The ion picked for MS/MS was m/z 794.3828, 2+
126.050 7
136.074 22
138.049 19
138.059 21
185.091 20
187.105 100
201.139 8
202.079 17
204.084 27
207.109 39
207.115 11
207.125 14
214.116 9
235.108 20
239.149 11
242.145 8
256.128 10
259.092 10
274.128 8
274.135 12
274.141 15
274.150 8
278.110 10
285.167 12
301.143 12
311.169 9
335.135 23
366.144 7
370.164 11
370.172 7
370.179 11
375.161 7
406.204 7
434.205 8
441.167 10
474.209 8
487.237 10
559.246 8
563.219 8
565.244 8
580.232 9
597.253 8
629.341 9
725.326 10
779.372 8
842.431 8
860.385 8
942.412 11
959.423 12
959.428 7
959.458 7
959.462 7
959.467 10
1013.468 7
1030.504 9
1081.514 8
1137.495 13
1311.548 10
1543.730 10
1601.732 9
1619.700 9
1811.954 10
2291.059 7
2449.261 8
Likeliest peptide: SFQYGYNVAAVNSPA (99%)
PTMs: none | Intensity explained: 36% | Bond coverage: 8 of 14 | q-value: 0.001 | Source protein: Solute carrier family 2, facilitated glucose transporter member 5 (SLC2A5, P22732) | Location: 29-43 | Protein's organism: Homo sapiens | Precursor neutral mass: 1586.751 Da
Matched peaks: y2 at 187.105; int(GYN) at 335.135; Y immonium at 136.074; b2 at 235.108; y3 at 274.141; a2 at 207.115; b8-NH3 at 942.412; y5 at 487.237; y3-H2O at 256.128; b9 at 1030.504; y7 at 629.341; b5-H2O at 565.244; b7 at 860.385; y9 at 842.431; int(GYNV) at 434.205; b9-NH3 at 1013.468; b8 at 959.428; y4-H2O at 370.172

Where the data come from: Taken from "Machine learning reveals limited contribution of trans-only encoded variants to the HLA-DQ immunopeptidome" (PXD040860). Sampled organism(s): Homo sapiens. Recorded for this sample: run type: fraction series; strain: IHW09060; material: HLA-homozygous B lymphoblastoid cells; medium: RPMI with 15% fetal bovine serum and sodium pyruvate; extract: HLA-DQ-bound peptides (SPVL3 antibody affinity eluate); fraction: RP-HPLC fraction 21. The peptides were analyzed without enzymatic digestion. Spectra were acquired on TripleTOF 5600.